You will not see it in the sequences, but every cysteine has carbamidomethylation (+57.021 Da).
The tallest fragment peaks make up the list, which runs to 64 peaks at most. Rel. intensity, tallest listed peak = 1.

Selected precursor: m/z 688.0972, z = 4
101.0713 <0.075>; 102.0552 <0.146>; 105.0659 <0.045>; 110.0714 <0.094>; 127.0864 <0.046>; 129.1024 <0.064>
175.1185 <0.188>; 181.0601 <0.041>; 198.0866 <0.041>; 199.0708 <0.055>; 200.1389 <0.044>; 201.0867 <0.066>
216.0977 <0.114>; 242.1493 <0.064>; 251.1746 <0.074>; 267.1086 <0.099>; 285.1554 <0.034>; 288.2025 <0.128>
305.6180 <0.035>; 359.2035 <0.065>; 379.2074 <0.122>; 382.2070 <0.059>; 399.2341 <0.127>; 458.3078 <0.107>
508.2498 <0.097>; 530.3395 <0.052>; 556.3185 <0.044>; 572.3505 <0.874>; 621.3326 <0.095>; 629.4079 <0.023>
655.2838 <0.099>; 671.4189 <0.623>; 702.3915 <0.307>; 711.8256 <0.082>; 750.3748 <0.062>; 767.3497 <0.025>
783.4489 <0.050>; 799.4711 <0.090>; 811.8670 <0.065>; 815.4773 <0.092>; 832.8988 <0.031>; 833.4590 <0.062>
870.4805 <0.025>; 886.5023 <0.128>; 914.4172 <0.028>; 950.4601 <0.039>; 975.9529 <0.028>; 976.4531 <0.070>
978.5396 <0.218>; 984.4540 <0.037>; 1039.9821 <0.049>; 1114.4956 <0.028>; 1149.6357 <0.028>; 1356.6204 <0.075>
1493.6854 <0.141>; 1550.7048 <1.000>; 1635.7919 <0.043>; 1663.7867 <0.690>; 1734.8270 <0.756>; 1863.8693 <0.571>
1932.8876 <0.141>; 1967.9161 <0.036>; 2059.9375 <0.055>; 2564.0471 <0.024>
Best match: IQHELEEAEERADIAESQVNK[Acetyl]LR
Probability: 0.50
Alternatives: LQHELEEAEERADIAESQVNK[Acetyl]LR [0.50]
These differ only by I and L, which have the same mass.
Neutral mass: 2748.360 Da
Assignments under the best match: 1550.70 (b13), 572.35 (y4), 1734.83 (b15), 1663.79 (b14), 671.42 (y5), 1863.87 (b16), 175.12 (y1), 102.06 (imm E), 1932.89 (b17-H2O), 288.20 (y2), 886.50 (y7), 379.21 (b3), 216.10 (internal SQ), 458.31 (y3), 267.11 (internal HE), 508.25 (b4), 621.33 (b5), 110.07 (imm H), 799.47 (y6), 101.07 (imm Q), 201.09 (internal EA), 242.15 (b2), 750.37 (b6), 1039.98 (b18++), 1635.79 (a14), 198.09 (internal SQ-H2O), 950.46 (b8), 285.16 (internal NK[Acetyl]), 975.95 (b17++), 767.35 (b13-NH3++)

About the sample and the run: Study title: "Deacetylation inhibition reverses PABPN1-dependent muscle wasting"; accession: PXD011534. In terms of species, the sample is from Mus musculus. Sample conditions: genotype: PABPN1 knockdown (shRNA); extract: acetyl-lysine peptide enrichment. The enzyme used for digestion was trypsin. Recorded on Q Exactive.